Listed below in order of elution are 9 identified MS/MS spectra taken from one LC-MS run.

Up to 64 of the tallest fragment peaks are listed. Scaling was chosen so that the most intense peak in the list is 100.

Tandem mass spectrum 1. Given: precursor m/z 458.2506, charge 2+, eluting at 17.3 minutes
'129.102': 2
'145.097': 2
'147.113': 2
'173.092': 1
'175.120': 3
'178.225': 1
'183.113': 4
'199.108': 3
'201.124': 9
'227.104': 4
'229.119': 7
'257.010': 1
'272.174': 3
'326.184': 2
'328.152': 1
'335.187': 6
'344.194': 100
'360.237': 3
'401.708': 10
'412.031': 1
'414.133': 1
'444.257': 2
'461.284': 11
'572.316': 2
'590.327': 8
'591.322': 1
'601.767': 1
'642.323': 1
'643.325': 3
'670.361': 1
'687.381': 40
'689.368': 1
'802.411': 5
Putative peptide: LDPETGKR
Assignment confidence: very high
Other candidates: nothing close
Molecular formula: C38H66N12O14; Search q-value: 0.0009; From protein: Regucalcin (Rgn, Q64374); Location: 227-234; Neutral mass: 914.487 Da; Residues the ladder does not order: G6-K7
Peak identities:
'129.102': 2 (unknown)
'145.097': 2 (unknown)
'147.113': 2 (unknown)
'173.092': 1 (unknown)
'175.120': 3 (y1)
'178.225': 1 (unknown)
'183.113': 4 (unknown)
'199.108': 3 (PE-28 internal)
'201.124': 9 (a2)
'227.104': 4 (PE internal)
'229.119': 7 (b2)
'257.010': 1 (unknown)
'272.174': 3 (unknown)
'326.184': 2 (unknown)
'328.152': 1 (PET internal)
'335.187': 6 (y6-18^2)
'344.194': 100 (y6^2)
'360.237': 3 (y3)
'401.708': 10 (y7^2)
'412.031': 1 (unknown)
'414.133': 1 (unknown)
'444.257': 2 (y4-17)
'461.284': 11 (y4)
'572.316': 2 (y5-18)
'590.327': 8 (y5)
'591.322': 1 (unknown)
'601.767': 1 (unknown)
'642.323': 1 (unknown)
'643.325': 3 (unknown)
'670.361': 1 (y6-17)
'687.381': 40 (y6)
'689.368': 1 (unknown)
'802.411': 5 (y7)

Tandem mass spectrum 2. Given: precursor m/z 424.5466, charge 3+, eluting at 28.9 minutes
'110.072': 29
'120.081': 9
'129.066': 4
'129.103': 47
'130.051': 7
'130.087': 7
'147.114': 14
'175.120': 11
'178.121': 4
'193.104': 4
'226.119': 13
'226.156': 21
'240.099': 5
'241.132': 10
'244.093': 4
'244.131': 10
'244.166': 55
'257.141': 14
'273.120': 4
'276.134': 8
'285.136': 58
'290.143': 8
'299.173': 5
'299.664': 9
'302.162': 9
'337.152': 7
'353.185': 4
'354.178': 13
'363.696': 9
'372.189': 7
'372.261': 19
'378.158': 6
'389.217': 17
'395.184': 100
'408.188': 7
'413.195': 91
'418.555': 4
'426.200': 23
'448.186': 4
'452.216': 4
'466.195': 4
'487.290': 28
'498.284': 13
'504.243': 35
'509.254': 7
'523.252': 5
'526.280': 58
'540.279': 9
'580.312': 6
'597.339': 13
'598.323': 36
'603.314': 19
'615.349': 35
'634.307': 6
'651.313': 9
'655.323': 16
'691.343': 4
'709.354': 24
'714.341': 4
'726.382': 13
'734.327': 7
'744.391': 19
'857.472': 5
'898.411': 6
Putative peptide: EDKAPQVDVDR
Assignment confidence: high
Other candidates: nothing close
Molecular formula: C52H86N16O21; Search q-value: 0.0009; Neutral mass: 1270.618 Da; Residues the ladder does not order: E1-Q6
Peak identities:
'110.072': 29 (unknown)
'120.081': 9 (unknown)
'129.066': 4 (unknown)
'129.103': 47 (unknown)
'130.051': 7 (unknown)
'130.087': 7 (unknown)
'147.114': 14 (unknown)
'175.120': 11 (y1)
'178.121': 4 (unknown)
'193.104': 4 (unknown)
'226.119': 13 (unknown)
'226.156': 21 (unknown)
'240.099': 5 (unknown)
'241.132': 10 (unknown)
'244.093': 4 (unknown)
'244.131': 10 (unknown)
'244.166': 55 (unknown)
'257.141': 14 (unknown)
'273.120': 4 (y2-17)
'276.134': 8 (unknown)
'285.136': 58 (unknown)
'290.143': 8 (y2)
'299.173': 5 (unknown)
'299.664': 9 (unknown)
'302.162': 9 (y5^2)
'337.152': 7 (unknown)
'353.185': 4 (unknown)
'354.178': 13 (unknown)
'363.696': 9 (unknown)
'372.189': 7 (y3-17)
'372.261': 19 (unknown)
'378.158': 6 (unknown)
'389.217': 17 (y3)
'395.184': 100 (unknown)
'408.188': 7 (unknown)
'413.195': 91 (unknown)
'418.555': 4 (unknown)
'426.200': 23 (b4-18)
'448.186': 4 (unknown)
'452.216': 4 (unknown)
'466.195': 4 (unknown)
'487.290': 28 (unknown)
'498.284': 13 (unknown)
'504.243': 35 (y4)
'509.254': 7 (unknown)
'523.252': 5 (b5-18)
'526.280': 58 (unknown)
'540.279': 9 (unknown)
'580.312': 6 (unknown)
'597.339': 13 (unknown)
'598.323': 36 (unknown)
'603.314': 19 (y5)
'615.349': 35 (unknown)
'634.307': 6 (unknown)
'651.313': 9 (b6-18)
'655.323': 16 (unknown)
'691.343': 4 (unknown)
'709.354': 24 (unknown)
'714.341': 4 (y6-17)
'726.382': 13 (unknown)
'734.327': 7 (unknown)
'744.391': 19 (unknown)
'857.472': 5 (unknown)
'898.411': 6 (unknown)
Apparently also in the isolation window: HFQLEQDKPK, charge 3, m/z 423.89; its peaks: y1 147.114 | y2 244.166 | b2 285.136 | y3 372.261 | b3 413.195 | y4 487.290 | b4 526.280 | y5 615.349 | b5 655.323 | y6 744.391 | y7 857.472 | b7 898.411

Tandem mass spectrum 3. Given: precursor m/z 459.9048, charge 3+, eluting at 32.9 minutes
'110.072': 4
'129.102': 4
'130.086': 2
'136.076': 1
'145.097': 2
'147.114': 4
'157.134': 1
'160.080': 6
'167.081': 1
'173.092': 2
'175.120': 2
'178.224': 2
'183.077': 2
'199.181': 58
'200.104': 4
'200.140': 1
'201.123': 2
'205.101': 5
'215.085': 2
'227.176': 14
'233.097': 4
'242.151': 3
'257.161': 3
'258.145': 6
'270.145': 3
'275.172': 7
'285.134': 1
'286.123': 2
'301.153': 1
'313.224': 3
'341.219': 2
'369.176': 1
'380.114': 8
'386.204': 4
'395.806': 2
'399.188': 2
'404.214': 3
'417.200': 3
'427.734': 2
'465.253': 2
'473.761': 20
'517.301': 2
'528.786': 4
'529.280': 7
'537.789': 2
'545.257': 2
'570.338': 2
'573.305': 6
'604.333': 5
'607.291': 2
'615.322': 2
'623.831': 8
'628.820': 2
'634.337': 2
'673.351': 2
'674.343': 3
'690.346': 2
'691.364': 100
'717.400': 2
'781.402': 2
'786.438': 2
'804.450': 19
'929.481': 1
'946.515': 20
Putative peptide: MTAQPGRPFGSTK
Assignment confidence: very high
Other candidates: nothing close
Molecular formula: C59H96N18O18S; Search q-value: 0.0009; From protein: Semaphorin-3G (Sema3g, Q4LFA9); Location: 386-398; Neutral mass: 1376.693 Da; Residues the ladder does not order: P5-P8, F9-T12
Peak identities:
'110.072': 4 (unknown)
'129.102': 4 (y1-18)
'130.086': 2 (y1-17)
'136.076': 1 (unknown)
'145.097': 2 (unknown)
'147.114': 4 (y1)
'157.134': 1 (unknown)
'160.080': 6 (unknown)
'167.081': 1 (unknown)
'173.092': 2 (unknown)
'175.120': 2 (unknown)
'178.224': 2 (unknown)
'183.077': 2 (unknown)
'199.181': 58 (unknown)
'200.104': 4 (unknown)
'200.140': 1 (unknown)
'201.123': 2 (unknown)
'205.101': 5 (a2)
'215.085': 2 (b2-18)
'227.176': 14 (unknown)
'233.097': 4 (b2)
'242.151': 3 (unknown)
'257.161': 3 (unknown)
'258.145': 6 (unknown)
'270.145': 3 (y5^2)
'275.172': 7 (unknown)
'285.134': 1 (unknown)
'286.123': 2 (b3-18)
'301.153': 1 (TAQ internal)
'313.224': 3 (unknown)
'341.219': 2 (unknown)
'369.176': 1 (unknown)
'380.114': 8 (unknown)
'386.204': 4 (unknown)
'395.806': 2 (unknown)
'399.188': 2 (unknown)
'404.214': 3 (unknown)
'417.200': 3 (unknown)
'427.734': 2 (unknown)
'465.253': 2 (y9-17^2)
'473.761': 20 (y9^2)
'517.301': 2 (unknown)
'528.786': 4 (y10-18^2)
'529.280': 7 (y10-17^2)
'537.789': 2 (y10^2)
'545.257': 2 (unknown)
'570.338': 2 (unknown)
'573.305': 6 (y11^2)
'604.333': 5 (unknown)
'607.291': 2 (b12-18^2)
'615.322': 2 (y12-17^2)
'623.831': 8 (y12^2)
'628.820': 2 (unknown)
'634.337': 2 (unknown)
'673.351': 2 (unknown)
'674.343': 3 (unknown)
'690.346': 2 (unknown)
'691.364': 100 (unknown)
'717.400': 2 (unknown)
'781.402': 2 (unknown)
'786.438': 2 (unknown)
'804.450': 19 (unknown)
'929.481': 1 (y9-17)
'946.515': 20 (y9)
Apparently also in the isolation window: IISSIEQK, charge 2, m/z 459.27; its peaks: b2 227.176 | y2 275.172 | y3 404.214 | y4 517.301 | y5 604.333 | y6 691.364 | y7 804.450

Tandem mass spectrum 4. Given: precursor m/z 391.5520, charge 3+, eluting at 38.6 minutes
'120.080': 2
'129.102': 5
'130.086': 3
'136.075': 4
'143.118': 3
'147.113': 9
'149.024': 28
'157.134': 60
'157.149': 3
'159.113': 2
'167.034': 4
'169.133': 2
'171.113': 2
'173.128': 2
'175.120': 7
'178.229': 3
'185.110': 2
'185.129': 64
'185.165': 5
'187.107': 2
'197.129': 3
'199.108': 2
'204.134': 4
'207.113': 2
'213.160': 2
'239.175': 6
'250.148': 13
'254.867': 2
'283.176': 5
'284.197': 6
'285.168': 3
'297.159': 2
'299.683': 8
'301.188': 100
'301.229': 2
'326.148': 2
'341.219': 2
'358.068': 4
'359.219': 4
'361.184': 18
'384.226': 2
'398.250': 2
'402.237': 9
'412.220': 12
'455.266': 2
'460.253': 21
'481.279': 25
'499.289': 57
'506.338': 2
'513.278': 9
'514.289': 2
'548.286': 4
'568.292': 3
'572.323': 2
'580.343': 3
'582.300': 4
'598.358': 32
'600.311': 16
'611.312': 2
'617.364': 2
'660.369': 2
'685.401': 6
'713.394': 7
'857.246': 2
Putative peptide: RQLDSIVGER
Assignment confidence: high
Other candidates: nothing close
Molecular formula: C48H85N17O17; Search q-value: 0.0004; Neutral mass: 1171.634 Da; Residues the ladder does not order: R1-Q2, G8-E9
Peak identities:
'120.080': 2 (unknown)
'129.102': 5 (unknown)
'130.086': 3 (unknown)
'136.075': 4 (unknown)
'143.118': 3 (unknown)
'147.113': 9 (unknown)
'149.024': 28 (unknown)
'157.134': 60 (unknown)
'157.149': 3 (unknown)
'159.113': 2 (unknown)
'167.034': 4 (unknown)
'169.133': 2 (unknown)
'171.113': 2 (unknown)
'173.128': 2 (unknown)
'175.120': 7 (y1)
'178.229': 3 (unknown)
'185.110': 2 (unknown)
'185.129': 64 (unknown)
'185.165': 5 (unknown)
'187.107': 2 (unknown)
'197.129': 3 (unknown)
'199.108': 2 (unknown)
'204.134': 4 (unknown)
'207.113': 2 (unknown)
'213.160': 2 (unknown)
'239.175': 6 (unknown)
'250.148': 13 (unknown)
'254.867': 2 (unknown)
'283.176': 5 (unknown)
'284.197': 6 (unknown)
'285.168': 3 (b2)
'297.159': 2 (unknown)
'299.683': 8 (unknown)
'301.188': 100 (unknown)
'301.229': 2 (unknown)
'326.148': 2 (unknown)
'341.219': 2 (unknown)
'358.068': 4 (unknown)
'359.219': 4 (unknown)
'361.184': 18 (y3)
'384.226': 2 (unknown)
'398.250': 2 (b3)
'402.237': 9 (unknown)
'412.220': 12 (unknown)
'455.266': 2 (unknown)
'460.253': 21 (y4)
'481.279': 25 (unknown)
'499.289': 57 (unknown)
'506.338': 2 (unknown)
'513.278': 9 (b4)
'514.289': 2 (unknown)
'548.286': 4 (unknown)
'568.292': 3 (unknown)
'572.323': 2 (unknown)
'580.343': 3 (unknown)
'582.300': 4 (b5-18)
'598.358': 32 (unknown)
'600.311': 16 (b5)
'611.312': 2 (unknown)
'617.364': 2 (unknown)
'660.369': 2 (y6)
'685.401': 6 (a6)
'713.394': 7 (b6)
'857.246': 2 (unknown)

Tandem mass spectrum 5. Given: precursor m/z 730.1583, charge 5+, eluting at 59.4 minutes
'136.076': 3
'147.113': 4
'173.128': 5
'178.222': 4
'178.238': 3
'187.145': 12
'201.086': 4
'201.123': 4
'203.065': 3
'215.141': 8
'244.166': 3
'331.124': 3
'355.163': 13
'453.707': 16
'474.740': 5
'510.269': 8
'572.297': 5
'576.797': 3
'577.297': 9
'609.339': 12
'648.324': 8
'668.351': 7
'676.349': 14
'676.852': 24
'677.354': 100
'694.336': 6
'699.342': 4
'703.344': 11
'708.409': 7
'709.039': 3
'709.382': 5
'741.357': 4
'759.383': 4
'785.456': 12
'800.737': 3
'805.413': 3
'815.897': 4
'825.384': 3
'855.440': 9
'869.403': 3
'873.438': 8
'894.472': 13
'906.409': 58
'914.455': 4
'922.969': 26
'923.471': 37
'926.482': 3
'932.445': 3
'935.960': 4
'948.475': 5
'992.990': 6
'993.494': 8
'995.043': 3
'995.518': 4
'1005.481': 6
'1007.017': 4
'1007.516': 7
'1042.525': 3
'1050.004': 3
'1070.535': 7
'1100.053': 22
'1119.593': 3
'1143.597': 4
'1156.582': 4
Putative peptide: TLNPEHLGQGGVQREEVPAADLSDQVPDTESETK
Assignment confidence: high
Other candidates: nothing close
Molecular formula: C152H244N44O60; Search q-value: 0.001; From protein: Complement C3 (C3, Q2UVX4); Location: 945-978; Neutral mass: 3645.755 Da; Residues the ladder does not order: T1-L2, N3-L7, G8-E16, P18-A19, S23-Q25, P27-D28, T29-T33
Peak identities:
'136.076': 3 (unknown)
'147.113': 4 (y1)
'173.128': 5 (unknown)
'178.222': 4 (unknown)
'178.238': 3 (unknown)
'187.145': 12 (a2)
'201.086': 4 (unknown)
'201.123': 4 (unknown)
'203.065': 3 (unknown)
'215.141': 8 (b2)
'244.166': 3 (unknown)
'331.124': 3 (SDQ internal)
'355.163': 13 (PAAD internal)
'453.707': 16 (y8^2)
'474.740': 5 (unknown)
'510.269': 8 (unknown)
'572.297': 5 (unknown)
'576.797': 3 (unknown)
'577.297': 9 (unknown)
'609.339': 12 (unknown)
'648.324': 8 (unknown)
'668.351': 7 (unknown)
'676.349': 14 (unknown)
'676.852': 24 (unknown)
'677.354': 100 (unknown)
'694.336': 6 (y6)
'699.342': 4 (unknown)
'703.344': 11 (unknown)
'708.409': 7 (unknown)
'709.039': 3 (unknown)
'709.382': 5 (unknown)
'741.357': 4 (unknown)
'759.383': 4 (unknown)
'785.456': 12 (unknown)
'800.737': 3 (unknown)
'805.413': 3 (b7)
'815.897': 4 (unknown)
'825.384': 3 (unknown)
'855.440': 9 (unknown)
'869.403': 3 (unknown)
'873.438': 8 (b16^2)
'894.472': 13 (unknown)
'906.409': 58 (y8)
'914.455': 4 (b26^3)
'922.969': 26 (b17^2)
'923.471': 37 (b17^2 isotope)
'926.482': 3 (unknown)
'932.445': 3 (unknown)
'935.960': 4 (unknown)
'948.475': 5 (unknown)
'992.990': 6 (unknown)
'993.494': 8 (unknown)
'995.043': 3 (unknown)
'995.518': 4 (unknown)
'1005.481': 6 (y9)
'1007.017': 4 (b19^2)
'1007.516': 7 (b19^2 isotope)
'1042.525': 3 (b20^2)
'1050.004': 3 (unknown)
'1070.535': 7 (unknown)
'1100.053': 22 (b21^2)
'1119.593': 3 (unknown)
'1143.597': 4 (unknown)
'1156.582': 4 (b22^2)

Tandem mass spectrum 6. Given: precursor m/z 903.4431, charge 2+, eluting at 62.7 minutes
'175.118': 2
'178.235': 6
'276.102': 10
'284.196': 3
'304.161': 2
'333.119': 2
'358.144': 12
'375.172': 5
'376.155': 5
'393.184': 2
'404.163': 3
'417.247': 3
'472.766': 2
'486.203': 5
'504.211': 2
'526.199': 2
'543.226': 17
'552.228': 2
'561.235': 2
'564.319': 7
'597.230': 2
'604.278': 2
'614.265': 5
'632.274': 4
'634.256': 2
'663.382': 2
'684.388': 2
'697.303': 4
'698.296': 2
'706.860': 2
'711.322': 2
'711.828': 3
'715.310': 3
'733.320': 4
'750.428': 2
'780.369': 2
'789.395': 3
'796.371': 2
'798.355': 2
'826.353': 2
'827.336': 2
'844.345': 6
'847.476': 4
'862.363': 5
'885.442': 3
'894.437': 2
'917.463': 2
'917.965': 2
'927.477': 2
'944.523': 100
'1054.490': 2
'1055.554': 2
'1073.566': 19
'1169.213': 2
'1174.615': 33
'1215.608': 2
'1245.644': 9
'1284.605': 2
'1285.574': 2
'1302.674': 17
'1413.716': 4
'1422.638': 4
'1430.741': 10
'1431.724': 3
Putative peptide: EVM[Oxidation]QGATEPPSVFLER
Assignment confidence: very high
Other candidates: nothing close
Molecular formula: C78H124N20O27S; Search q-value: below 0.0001; From protein: LOC72520 protein (LOC72520, Q811J2); Location: 404-419; Neutral mass: 1804.872 Da; Residues the ladder does not order: E1-V2
Peak identities:
'175.118': 2 (y1)
'178.235': 6 (unknown)
'276.102': 10 (M[Oxidation]Q internal)
'284.196': 3 (unknown)
'304.161': 2 (y2)
'333.119': 2 (unknown)
'358.144': 12 (b3-18)
'375.172': 5 (VM[Oxidation]Q internal)
'376.155': 5 (b3)
'393.184': 2 (unknown)
'404.163': 3 (M[Oxidation]QGA internal)
'417.247': 3 (y3)
'472.766': 2 (y8^2)
'486.203': 5 (b4-18)
'504.211': 2 (b4)
'526.199': 2 (unknown)
'543.226': 17 (b5-18)
'552.228': 2 (unknown)
'561.235': 2 (b5)
'564.319': 7 (y4)
'597.230': 2 (unknown)
'604.278': 2 (a6)
'614.265': 5 (b6-18)
'632.274': 4 (b6)
'634.256': 2 (unknown)
'663.382': 2 (y5)
'684.388': 2 (unknown)
'697.303': 4 (unknown)
'698.296': 2 (unknown)
'706.860': 2 (y13-18^2)
'711.322': 2 (unknown)
'711.828': 3 (unknown)
'715.310': 3 (b7-18)
'733.320': 4 (b7)
'750.428': 2 (y6)
'780.369': 2 (unknown)
'789.395': 3 (y14^2)
'796.371': 2 (unknown)
'798.355': 2 (unknown)
'826.353': 2 (unknown)
'827.336': 2 (unknown)
'844.345': 6 (b8-18)
'847.476': 4 (y7)
'862.363': 5 (b8)
'885.442': 3 (unknown)
'894.437': 2 (precursor-18^2)
'917.463': 2 (unknown)
'917.965': 2 (unknown)
'927.477': 2 (unknown)
'944.523': 100 (y8)
'1054.490': 2 (unknown)
'1055.554': 2 (y9-18)
'1073.566': 19 (y9)
'1169.213': 2 (unknown)
'1174.615': 33 (y10)
'1215.608': 2 (unknown)
'1245.644': 9 (y11)
'1284.605': 2 (unknown)
'1285.574': 2 (unknown)
'1302.674': 17 (y12)
'1413.716': 4 (y13-17)
'1422.638': 4 (unknown)
'1430.741': 10 (y13)
'1431.724': 3 (unknown)

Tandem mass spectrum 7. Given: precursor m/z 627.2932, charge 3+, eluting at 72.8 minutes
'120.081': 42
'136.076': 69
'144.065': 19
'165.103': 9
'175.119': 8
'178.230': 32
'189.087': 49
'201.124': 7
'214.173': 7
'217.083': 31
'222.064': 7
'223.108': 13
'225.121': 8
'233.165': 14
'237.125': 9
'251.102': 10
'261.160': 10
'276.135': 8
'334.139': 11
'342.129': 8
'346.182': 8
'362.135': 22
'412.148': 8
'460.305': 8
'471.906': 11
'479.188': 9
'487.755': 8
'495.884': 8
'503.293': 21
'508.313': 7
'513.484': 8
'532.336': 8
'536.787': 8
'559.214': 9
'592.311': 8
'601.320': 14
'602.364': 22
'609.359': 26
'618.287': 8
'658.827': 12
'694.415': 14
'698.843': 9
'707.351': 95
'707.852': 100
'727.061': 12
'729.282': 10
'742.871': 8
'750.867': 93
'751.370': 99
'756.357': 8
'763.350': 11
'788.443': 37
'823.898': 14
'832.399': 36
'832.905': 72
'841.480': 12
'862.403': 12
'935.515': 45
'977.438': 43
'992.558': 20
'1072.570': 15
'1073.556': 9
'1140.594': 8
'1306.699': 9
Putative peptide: DTYSPDEHFWVTLNR
Assignment confidence: very high
Other candidates: nothing close
Molecular formula: C85H118N22O27; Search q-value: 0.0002; From protein: Glucosaminyl (N-acetyl) transferase 2 (I blood group) (Gcnt2, Q6T5E4); Location: 290-304; Neutral mass: 1878.858 Da; Residues the ladder does not order: D1-T2, D6-E7, T12-N14
Peak identities:
'120.081': 42 (Imm-F)
'136.076': 69 (Imm-Y)
'144.065': 19 (unknown)
'165.103': 9 (unknown)
'175.119': 8 (y1)
'178.230': 32 (unknown)
'189.087': 49 (a2)
'201.124': 7 (VT internal)
'214.173': 7 (unknown)
'217.083': 31 (b2)
'222.064': 7 (unknown)
'223.108': 13 (YS-28 internal)
'225.121': 8 (unknown)
'233.165': 14 (unknown)
'237.125': 9 (unknown)
'251.102': 10 (YS internal)
'261.160': 10 (unknown)
'276.135': 8 (unknown)
'334.139': 11 (unknown)
'342.129': 8 (PDE internal)
'346.182': 8 (unknown)
'362.135': 22 (b3-18)
'412.148': 8 (unknown)
'460.305': 8 (unknown)
'471.906': 11 (unknown)
'479.188': 9 (PDEH internal)
'487.755': 8 (unknown)
'495.884': 8 (unknown)
'503.293': 21 (y4)
'508.313': 7 (unknown)
'513.484': 8 (unknown)
'532.336': 8 (unknown)
'536.787': 8 (y8^2)
'559.214': 9 (unknown)
'592.311': 8 (y9-18^2)
'601.320': 14 (unknown)
'602.364': 22 (y5)
'609.359': 26 (unknown)
'618.287': 8 (unknown)
'658.827': 12 (y10^2)
'694.415': 14 (unknown)
'698.843': 9 (y11-17^2)
'707.351': 95 (y11^2)
'707.852': 100 (y11^2 isotope)
'727.061': 12 (unknown)
'729.282': 10 (unknown)
'742.871': 8 (unknown)
'750.867': 93 (y12^2)
'751.370': 99 (y12^2 isotope)
'756.357': 8 (unknown)
'763.350': 11 (unknown)
'788.443': 37 (y6)
'823.898': 14 (unknown)
'832.399': 36 (y13^2)
'832.905': 72 (y13^2 isotope)
'841.480': 12 (unknown)
'862.403': 12 (unknown)
'935.515': 45 (y7)
'977.438': 43 (unknown)
'992.558': 20 (unknown)
'1072.570': 15 (y8)
'1073.556': 9 (unknown)
'1140.594': 8 (unknown)
'1306.699': 9 (unknown)

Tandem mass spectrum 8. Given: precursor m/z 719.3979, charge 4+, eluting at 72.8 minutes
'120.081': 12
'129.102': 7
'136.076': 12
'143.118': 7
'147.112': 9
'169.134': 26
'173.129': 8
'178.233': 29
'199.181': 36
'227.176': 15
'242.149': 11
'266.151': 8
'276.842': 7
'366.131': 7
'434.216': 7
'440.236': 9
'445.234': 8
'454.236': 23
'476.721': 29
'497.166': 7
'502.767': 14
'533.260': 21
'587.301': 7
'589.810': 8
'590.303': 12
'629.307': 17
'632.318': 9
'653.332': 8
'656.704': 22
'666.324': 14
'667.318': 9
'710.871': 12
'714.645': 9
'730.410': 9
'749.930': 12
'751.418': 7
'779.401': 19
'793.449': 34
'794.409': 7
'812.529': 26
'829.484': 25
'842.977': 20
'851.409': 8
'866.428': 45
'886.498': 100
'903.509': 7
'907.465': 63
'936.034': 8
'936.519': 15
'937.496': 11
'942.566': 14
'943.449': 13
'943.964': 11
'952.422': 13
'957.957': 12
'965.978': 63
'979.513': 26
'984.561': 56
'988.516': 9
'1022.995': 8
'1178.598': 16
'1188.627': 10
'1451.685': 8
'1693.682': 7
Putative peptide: LSDGHGVLQPVSVSSEVNEKPSLLLAAK
Assignment confidence: high
Other candidates: nothing close
Molecular formula: C126H212N34O42; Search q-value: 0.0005; From protein: Protein mono-ADP-ribosyltransferase PARP4 (Parp4, E9PYK3); Location: 1228-1255; Neutral mass: 2873.562 Da; Residues the ladder does not order: L1-V7, S15-K20, P21-A27
Peak identities:
'120.081': 12 (unknown)
'129.102': 7 (y1-18)
'136.076': 12 (unknown)
'143.118': 7 (unknown)
'147.112': 9 (y1)
'169.134': 26 (unknown)
'173.129': 8 (a2)
'178.233': 29 (unknown)
'199.181': 36 (unknown)
'227.176': 15 (unknown)
'242.149': 11 (unknown)
'266.151': 8 (unknown)
'276.842': 7 (unknown)
'366.131': 7 (unknown)
'434.216': 7 (unknown)
'440.236': 9 (unknown)
'445.234': 8 (b9-18^2)
'454.236': 23 (b9^2)
'476.721': 29 (unknown)
'497.166': 7 (unknown)
'502.767': 14 (b10^2)
'533.260': 21 (unknown)
'587.301': 7 (b12-17^2)
'589.810': 8 (unknown)
'590.303': 12 (unknown)
'629.307': 17 (unknown)
'632.318': 9 (unknown)
'653.332': 8 (unknown)
'656.704': 22 (y19^3)
'666.324': 14 (b7)
'667.318': 9 (unknown)
'710.871': 12 (unknown)
'714.645': 9 (unknown)
'730.410': 9 (unknown)
'749.930': 12 (y14^2)
'751.418': 7 (a8)
'779.401': 19 (b8)
'793.449': 34 (y15^2)
'794.409': 7 (unknown)
'812.529': 26 (y8)
'829.484': 25 (unknown)
'842.977': 20 (y16^2)
'851.409': 8 (unknown)
'866.428': 45 (unknown)
'886.498': 100 (y17^2)
'903.509': 7 (unknown)
'907.465': 63 (b9)
'936.034': 8 (y18^2)
'936.519': 15 (unknown)
'937.496': 11 (unknown)
'942.566': 14 (unknown)
'943.449': 13 (unknown)
'943.964': 11 (unknown)
'952.422': 13 (unknown)
'957.957': 12 (unknown)
'965.978': 63 (unknown)
'979.513': 26 (unknown)
'984.561': 56 (y19^2)
'988.516': 9 (unknown)
'1022.995': 8 (unknown)
'1178.598': 16 (unknown)
'1188.627': 10 (unknown)
'1451.685': 8 (unknown)
'1693.682': 7 (unknown)
Apparently also in the isolation window: YSDMIVAAIQAEK, charge 2, m/z 719.87; its peaks: b3 366.131 | y7 730.410 | y8 829.484 | y9 942.566 | y11 1188.627

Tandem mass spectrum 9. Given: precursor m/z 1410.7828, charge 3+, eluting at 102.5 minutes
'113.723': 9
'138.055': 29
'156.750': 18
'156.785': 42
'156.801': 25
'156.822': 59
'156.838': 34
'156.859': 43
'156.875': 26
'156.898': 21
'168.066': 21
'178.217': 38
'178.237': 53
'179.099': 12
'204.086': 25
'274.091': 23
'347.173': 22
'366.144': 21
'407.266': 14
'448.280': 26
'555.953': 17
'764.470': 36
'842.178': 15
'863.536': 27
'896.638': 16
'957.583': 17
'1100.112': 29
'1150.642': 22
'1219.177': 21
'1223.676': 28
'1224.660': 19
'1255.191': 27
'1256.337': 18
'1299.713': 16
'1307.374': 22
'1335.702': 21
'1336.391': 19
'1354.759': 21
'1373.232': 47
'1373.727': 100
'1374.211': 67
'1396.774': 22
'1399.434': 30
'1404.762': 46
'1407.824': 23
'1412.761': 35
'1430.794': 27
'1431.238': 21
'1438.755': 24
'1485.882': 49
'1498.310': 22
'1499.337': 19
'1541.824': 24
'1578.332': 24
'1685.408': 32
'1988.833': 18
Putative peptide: LLSHSLLVTLASHLPSDFTPAVHASLDKFLANVSTVLTSK
Assignment confidence: high
Other candidates: nothing close
Molecular formula: C193H313N49O57; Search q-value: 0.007; From protein: Hemoglobin subunit alpha (HBA, P01966); Location: 101-140; Neutral mass: 4229.327 Da; Residues the ladder does not order: L1-L7, T9-A11, H13-L14, P15-D17, F18-V22, A24-L26, K28-V36, L37-K40
Peak identities:
'113.723': 9 (unknown)
'138.055': 29 (unknown)
'156.750': 18 (unknown)
'156.785': 42 (unknown)
'156.801': 25 (unknown)
'156.822': 59 (unknown)
'156.838': 34 (unknown)
'156.859': 43 (unknown)
'156.875': 26 (unknown)
'156.898': 21 (unknown)
'168.066': 21 (unknown)
'178.217': 38 (unknown)
'178.237': 53 (unknown)
'179.099': 12 (unknown)
'204.086': 25 (unknown)
'274.091': 23 (unknown)
'347.173': 22 (unknown)
'366.144': 21 (unknown)
'407.266': 14 (unknown)
'448.280': 26 (y4)
'555.953': 17 (unknown)
'764.470': 36 (b7)
'842.178': 15 (unknown)
'863.536': 27 (b8)
'896.638': 16 (unknown)
'957.583': 17 (unknown)
'1100.112': 29 (unknown)
'1150.642': 22 (b22^2)
'1219.177': 21 (b23^2)
'1223.676': 28 (y23^2)
'1224.660': 19 (unknown)
'1255.191': 27 (unknown)
'1256.337': 18 (unknown)
'1299.713': 16 (unknown)
'1307.374': 22 (unknown)
'1335.702': 21 (unknown)
'1336.391': 19 (unknown)
'1354.759': 21 (b26^2)
'1373.232': 47 (y26^2)
'1373.727': 100 (y26^2 isotope)
'1374.211': 67 (unknown)
'1396.774': 22 (unknown)
'1399.434': 30 (unknown)
'1404.762': 46 (precursor-18^3)
'1407.824': 23 (y13)
'1412.761': 35 (unknown)
'1430.794': 27 (unknown)
'1431.238': 21 (unknown)
'1438.755': 24 (unknown)
'1485.882': 49 (b14)
'1498.310': 22 (y28^2)
'1499.337': 19 (unknown)
'1541.824': 24 (y29^2)
'1578.332': 24 (unknown)
'1685.408': 32 (unknown)
'1988.833': 18 (unknown)

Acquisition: The sample comes from Mus musculus. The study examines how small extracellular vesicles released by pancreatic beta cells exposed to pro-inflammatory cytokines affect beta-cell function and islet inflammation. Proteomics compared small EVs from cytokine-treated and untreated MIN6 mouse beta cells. Conditions of this sample: strain: MIN6; material: small extracellular vesicles from beta cells. The protein sample was treated with trypsin for digestion. Mass spectrometer Orbitrap Fusion Lumos, fragmentation HCD.